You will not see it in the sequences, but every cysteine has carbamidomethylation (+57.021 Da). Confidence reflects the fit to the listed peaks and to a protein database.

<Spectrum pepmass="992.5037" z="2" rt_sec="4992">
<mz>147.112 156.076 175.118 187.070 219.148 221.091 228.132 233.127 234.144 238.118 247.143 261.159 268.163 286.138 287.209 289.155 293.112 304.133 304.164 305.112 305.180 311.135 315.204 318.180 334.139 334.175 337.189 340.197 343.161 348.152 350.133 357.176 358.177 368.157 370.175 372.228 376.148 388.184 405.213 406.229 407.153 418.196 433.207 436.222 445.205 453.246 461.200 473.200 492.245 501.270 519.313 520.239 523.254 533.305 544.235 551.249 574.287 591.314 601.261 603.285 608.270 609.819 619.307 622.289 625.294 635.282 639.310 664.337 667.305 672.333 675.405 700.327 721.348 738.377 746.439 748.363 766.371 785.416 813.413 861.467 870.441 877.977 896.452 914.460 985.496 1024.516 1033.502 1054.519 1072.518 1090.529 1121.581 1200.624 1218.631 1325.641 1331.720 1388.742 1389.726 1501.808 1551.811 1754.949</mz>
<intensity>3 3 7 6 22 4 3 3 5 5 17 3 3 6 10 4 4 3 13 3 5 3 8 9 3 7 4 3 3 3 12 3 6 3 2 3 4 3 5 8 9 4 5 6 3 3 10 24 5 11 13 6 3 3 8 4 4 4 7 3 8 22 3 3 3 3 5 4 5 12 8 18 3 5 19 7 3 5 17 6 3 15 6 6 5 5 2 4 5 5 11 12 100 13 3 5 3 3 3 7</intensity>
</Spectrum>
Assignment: FVGEYGLPPYDAGVLTASK
Certainty: near certain, 99%
PTMs: none
Molecular formula: C93H138N20O28
Calculated monoisotopic mass: 1982.9989 Da
Bonds covered: 16 of 18
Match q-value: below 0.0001
Protein's organism: Nitrospira moscoviensis
Residues whose order the peaks leave open: F1-V2, G13-V14
Fragment ions:
mz,ion
147.112,y1
187.070,int GE
219.148,a2
221.091,int YG
228.132,int AGV
234.144,y2
247.143,b2
268.163,int GLP
286.138,int VGE
293.112,int EY
304.164,b3
305.180,y3
334.175,int YGL
343.161,int DAGV
350.133,int GEY
358.177,int PPY
376.148,int PYD
405.213,a4
406.229,y4
407.153,int GEYG
433.207,b4
473.200,int PPYD
519.313,y5
544.235,int PPYDA
601.261,int PPYDAG
609.819,y12^2
635.282,b6-H2O
675.405,y7
738.377,a7
746.439,y8
748.363,b7-H2O
766.371,b7
861.467,y9
1024.516,y10
1121.581,y11
1200.624,y12-H2O
1218.631,y12
1331.720,y13
1388.742,y14
1551.811,y15

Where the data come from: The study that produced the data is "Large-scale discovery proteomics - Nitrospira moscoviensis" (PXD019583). Source organism: Nitrospira moscoviensis. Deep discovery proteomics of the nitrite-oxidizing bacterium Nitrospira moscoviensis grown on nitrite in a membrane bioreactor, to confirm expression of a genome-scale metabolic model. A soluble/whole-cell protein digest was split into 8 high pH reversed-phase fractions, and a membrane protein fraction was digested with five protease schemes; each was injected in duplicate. Digest: trypsin. Instrument: Q Exactive.